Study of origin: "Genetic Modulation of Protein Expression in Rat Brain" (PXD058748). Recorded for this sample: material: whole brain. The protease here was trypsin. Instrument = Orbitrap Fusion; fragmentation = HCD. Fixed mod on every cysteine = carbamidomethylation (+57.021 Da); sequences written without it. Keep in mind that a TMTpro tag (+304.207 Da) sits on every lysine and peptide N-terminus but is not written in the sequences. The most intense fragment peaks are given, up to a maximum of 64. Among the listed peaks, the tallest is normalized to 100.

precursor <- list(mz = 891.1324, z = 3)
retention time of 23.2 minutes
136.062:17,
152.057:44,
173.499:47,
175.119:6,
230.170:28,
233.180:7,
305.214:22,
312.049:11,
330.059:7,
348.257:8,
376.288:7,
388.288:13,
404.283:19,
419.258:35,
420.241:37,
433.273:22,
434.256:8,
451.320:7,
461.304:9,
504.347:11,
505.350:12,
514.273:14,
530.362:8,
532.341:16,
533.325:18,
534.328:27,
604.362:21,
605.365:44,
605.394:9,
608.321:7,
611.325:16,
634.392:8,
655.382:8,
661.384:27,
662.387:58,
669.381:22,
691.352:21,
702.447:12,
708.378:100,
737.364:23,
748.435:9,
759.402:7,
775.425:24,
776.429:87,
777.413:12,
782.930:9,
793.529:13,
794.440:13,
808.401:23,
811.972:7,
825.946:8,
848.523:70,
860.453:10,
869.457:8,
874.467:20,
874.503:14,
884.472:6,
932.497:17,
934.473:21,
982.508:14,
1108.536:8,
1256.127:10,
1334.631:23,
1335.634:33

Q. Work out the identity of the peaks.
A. 175.119 [y1] | 514.273 [y5] | 611.325 [y6] | 708.378 [y7] | 934.473 [y9] | 1108.536 [y11] | 1334.631 [y13] | 932.497 [y15^2] | 420.241 [b1] | 608.321 [b3] | 737.364 [b4] | 808.401 [b5] | 669.381 [b7^2] | 825.946 [b10^2] | 869.457 [b11^2] | 982.508 [b13^2] | 691.352 [y7-NH3] | 860.453 [b11-H2O^2] | 305.214 [whole tag] | 1335.634 [y13 13C]

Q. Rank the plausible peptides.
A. DSTEAPKPESSPEPPPGQGR - secure

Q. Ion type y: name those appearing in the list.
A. y1, y5, y6, y7, y9, y11, y13 and y15.

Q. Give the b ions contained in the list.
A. b1, b3, b4, b5, b7, b10, b11 and b13.

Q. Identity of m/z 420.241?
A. You are looking at b1 at m/z 420.241, which corresponds to the first residue (D), charge 1+.